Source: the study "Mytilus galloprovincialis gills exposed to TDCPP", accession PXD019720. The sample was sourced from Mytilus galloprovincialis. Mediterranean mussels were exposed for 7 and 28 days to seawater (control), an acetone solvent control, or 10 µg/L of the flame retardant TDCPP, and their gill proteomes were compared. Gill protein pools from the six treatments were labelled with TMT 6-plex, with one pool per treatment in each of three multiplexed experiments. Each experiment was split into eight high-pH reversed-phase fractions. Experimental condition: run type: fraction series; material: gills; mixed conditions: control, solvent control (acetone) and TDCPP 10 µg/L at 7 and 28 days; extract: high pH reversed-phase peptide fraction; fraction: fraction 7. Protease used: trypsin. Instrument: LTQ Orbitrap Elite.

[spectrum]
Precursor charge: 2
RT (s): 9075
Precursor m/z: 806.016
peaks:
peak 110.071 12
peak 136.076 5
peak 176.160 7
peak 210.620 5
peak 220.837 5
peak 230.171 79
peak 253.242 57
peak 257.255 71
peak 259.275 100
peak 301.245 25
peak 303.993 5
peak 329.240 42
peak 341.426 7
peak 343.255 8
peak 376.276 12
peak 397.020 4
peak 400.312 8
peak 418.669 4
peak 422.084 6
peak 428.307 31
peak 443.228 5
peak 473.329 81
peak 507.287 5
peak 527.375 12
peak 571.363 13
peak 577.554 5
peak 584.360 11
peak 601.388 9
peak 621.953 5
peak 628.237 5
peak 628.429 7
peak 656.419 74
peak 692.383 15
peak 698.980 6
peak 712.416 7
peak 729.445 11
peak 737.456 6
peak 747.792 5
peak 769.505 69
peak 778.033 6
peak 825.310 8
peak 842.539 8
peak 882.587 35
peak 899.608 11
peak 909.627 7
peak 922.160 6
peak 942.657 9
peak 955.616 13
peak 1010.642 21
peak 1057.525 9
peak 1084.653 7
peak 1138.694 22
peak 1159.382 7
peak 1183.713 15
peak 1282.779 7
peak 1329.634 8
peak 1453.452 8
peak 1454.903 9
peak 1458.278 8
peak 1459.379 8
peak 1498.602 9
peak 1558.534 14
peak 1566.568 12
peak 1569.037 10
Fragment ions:
376.276 y1
473.329 y2
601.388 y3
729.445 y4
842.539 y5
955.616 y6
1084.653 y7
329.240 b1
428.307 b2
527.375 b3
656.419 b4
769.505 b5
882.587 b6
1010.642 b7
1138.694 b8
584.360 y3-NH3
712.416 y4-NH3
301.245 a1
400.312 a2
230.171 intact tag
Putative peptide: [+229.1629]-VVVELLQQPK[+229.1629] (prob. 0.99)
Mods: a TMT 6/10/11-plex tag on the N-terminus and a TMT 6/10/11-plex tag on K10
Elemental formula: C69[13C]8H133N15[15N]2O19
Monoisotopic mass: 1610.0173 Da
Bond coverage: 9 of 9
Protein: SH3 domain-containing protein (MGAL_10B073607, A0A8B6HA24)
Species: Mytilus galloprovincialis